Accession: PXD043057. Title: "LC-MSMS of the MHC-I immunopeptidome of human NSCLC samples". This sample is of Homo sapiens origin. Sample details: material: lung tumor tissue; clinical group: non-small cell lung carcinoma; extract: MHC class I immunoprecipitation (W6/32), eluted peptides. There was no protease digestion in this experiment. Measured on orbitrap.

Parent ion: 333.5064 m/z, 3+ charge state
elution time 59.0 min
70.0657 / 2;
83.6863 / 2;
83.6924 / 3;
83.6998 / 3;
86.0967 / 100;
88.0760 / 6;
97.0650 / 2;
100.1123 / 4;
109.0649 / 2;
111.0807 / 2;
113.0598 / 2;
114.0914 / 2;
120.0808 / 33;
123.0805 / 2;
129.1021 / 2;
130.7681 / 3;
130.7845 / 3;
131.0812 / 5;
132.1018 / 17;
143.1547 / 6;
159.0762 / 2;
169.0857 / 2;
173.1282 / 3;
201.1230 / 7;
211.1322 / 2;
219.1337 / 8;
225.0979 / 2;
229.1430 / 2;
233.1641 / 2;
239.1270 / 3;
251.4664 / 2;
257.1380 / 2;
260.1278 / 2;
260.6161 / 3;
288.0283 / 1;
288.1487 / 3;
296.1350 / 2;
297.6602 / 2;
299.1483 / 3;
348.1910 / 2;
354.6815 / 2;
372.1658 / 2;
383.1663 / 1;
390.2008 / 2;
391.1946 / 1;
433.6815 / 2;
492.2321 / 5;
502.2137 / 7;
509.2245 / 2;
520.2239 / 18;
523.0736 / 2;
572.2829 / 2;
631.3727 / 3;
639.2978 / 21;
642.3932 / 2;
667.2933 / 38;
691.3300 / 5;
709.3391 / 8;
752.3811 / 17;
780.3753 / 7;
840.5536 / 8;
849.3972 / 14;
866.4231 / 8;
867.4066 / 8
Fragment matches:
y1 132.1018
y2 219.1337
b2 159.0762
b3 296.1350
b4 383.1663
b5 520.2239
b5^2 260.6161
b6 667.2933
b7 780.3753
b8 867.4066
y1-H2O 114.0914
y2-H2O 201.1230
b5-H2O 502.2137
b8-H2O 849.3972
a2 131.0812
a5 492.2321
a6 639.2978
a7 752.3811
HS internal 225.0979
FIS internal 348.1910
SHF internal 372.1658
HSHF internal 509.2245
imm L/I 86.0967
imm F 120.0808
Match: SAHSHFISL
Match probability: 0.99
Formula: C45H67N13O13
Theoretical neutral mass: 997.4981 Da
Share of listed intensity explained: 73%
Source protein: AT-rich interactive domain-containing protein 2 (ARID2, Q68CP9)
Precursor neutral mass: 997.497 Da